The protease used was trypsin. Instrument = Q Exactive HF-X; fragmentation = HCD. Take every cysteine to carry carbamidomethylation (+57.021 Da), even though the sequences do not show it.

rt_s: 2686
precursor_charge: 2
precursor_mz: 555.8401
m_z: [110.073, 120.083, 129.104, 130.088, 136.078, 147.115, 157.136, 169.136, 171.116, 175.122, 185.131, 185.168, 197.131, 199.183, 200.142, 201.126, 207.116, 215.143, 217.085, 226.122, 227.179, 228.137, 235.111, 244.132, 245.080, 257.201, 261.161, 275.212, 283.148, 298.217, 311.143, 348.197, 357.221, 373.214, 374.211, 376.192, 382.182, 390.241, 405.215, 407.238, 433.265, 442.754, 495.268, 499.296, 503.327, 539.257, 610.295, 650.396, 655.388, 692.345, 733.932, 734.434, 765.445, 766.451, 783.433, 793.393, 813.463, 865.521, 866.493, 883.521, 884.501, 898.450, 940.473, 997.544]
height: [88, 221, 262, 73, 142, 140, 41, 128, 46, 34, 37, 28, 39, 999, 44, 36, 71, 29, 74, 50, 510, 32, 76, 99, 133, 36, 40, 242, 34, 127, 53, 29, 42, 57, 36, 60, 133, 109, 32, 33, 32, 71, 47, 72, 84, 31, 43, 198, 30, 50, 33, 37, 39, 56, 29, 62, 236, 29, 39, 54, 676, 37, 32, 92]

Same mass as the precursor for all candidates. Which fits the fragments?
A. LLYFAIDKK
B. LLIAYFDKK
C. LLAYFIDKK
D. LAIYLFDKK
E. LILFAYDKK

LLAYFIDKK, choice C.

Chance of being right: 0.99
Peak assignments: y1 = 147.115 | y2 = 275.212 | y3 = 390.241 | y4 = 503.327 | y5 = 650.396 | y6 = 813.463 | y6^2+ = 407.238 | y7 = 884.501 | y7^2+ = 442.754 | y8^2+ = 499.296 | b2 = 227.179 | b3 = 298.217 | y1-H2O = 129.104 | y1-NH3 = 130.088 | y2-H2O = 257.201 | y3-NH3 = 373.214 | y7-H2O = 866.493 | a2 = 199.183 | int(LA-CO) = 157.136 | int(LA) = 185.131 | int(AY-CO) = 207.116 | int(AY) = 235.111 | int(DK) = 244.132 | int(YF-CO) = 283.148 | int(YF) = 311.143 | int(LAY) = 348.197 | int(IDK) = 357.221 | int(FID) = 376.192 | int(AYF) = 382.182 | int(LAYF) = 495.268 | int(YFID) = 539.257 | Imm-F = 120.083 | Imm-Y = 136.078